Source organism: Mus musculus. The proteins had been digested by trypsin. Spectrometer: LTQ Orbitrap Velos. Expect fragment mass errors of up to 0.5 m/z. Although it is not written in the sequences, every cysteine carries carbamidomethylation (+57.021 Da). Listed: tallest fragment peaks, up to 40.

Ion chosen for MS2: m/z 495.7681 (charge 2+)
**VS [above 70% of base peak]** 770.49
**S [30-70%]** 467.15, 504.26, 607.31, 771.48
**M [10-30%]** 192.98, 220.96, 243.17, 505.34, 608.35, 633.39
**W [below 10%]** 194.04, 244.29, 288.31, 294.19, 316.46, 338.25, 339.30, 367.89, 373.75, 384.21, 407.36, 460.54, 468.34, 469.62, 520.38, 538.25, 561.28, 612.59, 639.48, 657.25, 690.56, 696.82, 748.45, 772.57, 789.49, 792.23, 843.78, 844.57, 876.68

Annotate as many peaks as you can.
192.98 → a2
220.96 → b2
294.19 → y2
384.21 → b3
407.36 → y3
467.15 → y7^2
520.38 → y4
607.31 → y5
608.35 → y5+i
770.49 → y6
771.48 → y6+i

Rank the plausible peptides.
GYYSLIFK (99%)

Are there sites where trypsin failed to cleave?
No site was missed.